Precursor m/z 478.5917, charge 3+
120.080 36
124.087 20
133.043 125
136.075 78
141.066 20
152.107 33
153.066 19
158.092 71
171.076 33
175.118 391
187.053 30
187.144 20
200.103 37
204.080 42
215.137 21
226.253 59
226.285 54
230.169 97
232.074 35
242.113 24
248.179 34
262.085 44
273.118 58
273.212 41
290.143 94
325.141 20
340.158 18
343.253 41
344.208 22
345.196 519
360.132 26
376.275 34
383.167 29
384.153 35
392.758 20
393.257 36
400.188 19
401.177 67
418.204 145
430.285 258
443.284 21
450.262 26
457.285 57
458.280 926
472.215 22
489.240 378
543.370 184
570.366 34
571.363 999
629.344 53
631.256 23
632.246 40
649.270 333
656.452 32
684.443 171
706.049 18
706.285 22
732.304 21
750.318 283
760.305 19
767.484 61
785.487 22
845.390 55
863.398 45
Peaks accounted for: [(175.118, "y1 +R"), (290.143, "y2 +D"), (418.204, "y3 +Q"), (489.240, "y4 +A"), (649.270, "y5 +C(cam)"), (325.141, "y5²⁺"), (750.318, "y6 +T"), (863.398, "y7 +L"), (345.196, "b1 +(tmt)-D"), (458.280, "b2 +L"), (571.363, "b3 +L"), (684.443, "b4 +L"), (785.487, "b5 +T"), (158.092, "y1-NH3"), (273.118, "y2-NH3"), (400.188, "y3-H2O"), (401.177, "y3-NH3"), (472.215, "y4-NH3"), (631.256, "y5-H2O"), (632.246, "y5-NH3"), (732.304, "y6-H2O"), (845.390, "y7-H2O"), (767.484, "b5-H2O"), (430.285, "a2"), (543.370, "a3"), (656.452, "a4"), (187.144, "internal-LT-CO"), (200.103, "internal-AQ"), (204.080, "internal-C(cam)A-CO"), (215.137, "internal-LT"), (232.074, "internal-C(cam)A"), (262.085, "internal-TC(cam)"), (360.132, "internal-C(cam)AQ"), (133.043, "immonium C(cam)"), (230.169, "intact tag")]
Top hit: (tmt)-DLLLTC(cam)AQDR
Chance of being right: 0.99
Mass error: -1.0 ppm | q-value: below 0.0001 | Source protein: Echinoderm microtubule-associated protein-like 4 (EML4, Q9HC35)

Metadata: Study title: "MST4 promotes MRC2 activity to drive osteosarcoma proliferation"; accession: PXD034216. The sample was sourced from Homo sapiens. Conditions of this sample: strain: SaOS-2; material: osteosarcoma cells; tmt mix: MST4 overexpression and empty vector control, three replicates each. Proteins were subjected to digestion with trypsin. The measurements used Orbitrap Fusion as the mass spectrometer and HCD for fragmentation.